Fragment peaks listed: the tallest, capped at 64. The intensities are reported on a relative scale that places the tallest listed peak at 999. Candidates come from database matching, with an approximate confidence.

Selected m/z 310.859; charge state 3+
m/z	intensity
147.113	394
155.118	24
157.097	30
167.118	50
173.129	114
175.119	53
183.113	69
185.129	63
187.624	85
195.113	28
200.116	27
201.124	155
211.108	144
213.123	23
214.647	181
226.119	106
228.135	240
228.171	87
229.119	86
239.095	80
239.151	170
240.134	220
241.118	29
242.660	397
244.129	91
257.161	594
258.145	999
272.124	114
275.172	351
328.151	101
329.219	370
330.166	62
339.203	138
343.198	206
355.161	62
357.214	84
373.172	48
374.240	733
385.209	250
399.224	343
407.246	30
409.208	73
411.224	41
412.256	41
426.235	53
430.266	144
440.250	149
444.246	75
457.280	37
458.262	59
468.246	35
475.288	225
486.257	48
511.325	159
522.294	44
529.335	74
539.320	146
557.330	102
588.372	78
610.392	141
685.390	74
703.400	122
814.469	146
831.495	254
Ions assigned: y1 +K = 147.113 | y2 +Q = 275.172 | y3 +V = 374.240 | y3++ = 187.624 | y4 +T = 475.288 | y5 +L = 588.372 | y6 +D = 703.400 | y7 +K = 831.495 | b2 +VK = 228.171 | b3 +D = 343.198 | b5 +LT = 557.330 | y2-H2O = 257.161 | y2-NH3 = 258.145 | y3-NH3 = 357.214 | y4-H2O = 457.280 | y4-NH3 = 458.262 | y6-H2O = 685.390 | y7-NH3 = 814.469 | y7-H2O++ = 407.246 | b5-H2O = 539.320 | a5 = 529.335 | internal TV-CO = 173.129 | internal TV-H2O = 183.113 | internal TV = 201.124 | internal VQ = 228.135 | internal DL = 229.119 | internal KD = 244.129 | internal DLT = 330.166
Candidates:
- VKDLTVQK	0.99
Formula: C41H75N11O13 | Monoisotopic mass: 929.5546 Da | Share of listed intensity explained: 58% | Cleavages seen: 7 of 7 | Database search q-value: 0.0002 | Protein: Aspartate--tRNA ligase, cytoplasmic (Dars1, Q922B2) | Location: 48-55 | Protein's organism: Mus musculus | Neutral mass: 929.555 Da | Residues whose order the peaks leave open: none

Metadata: The material is from Mus musculus. Desthiobiotinylated in vitro transcribed RNA probes on streptavidin beads incubated with differentiated CAD or N2a cell lysate; eluates TCA-precipitated, microwave-assisted trypsin digestion; nanoAcquity UPLC with Q Exactive, HCD; MaxQuant label-free. The sample: material: RNA pull-down eluate from differentiated neuronal cell lysate; extract: desthiobiotinylated RNA affinity purification. Proteins were cut into peptides with trypsin. MS used: Q Exactive HF. Fragment m/z values are singly charged equivalents where a charge could be assigned, and as recorded otherwise.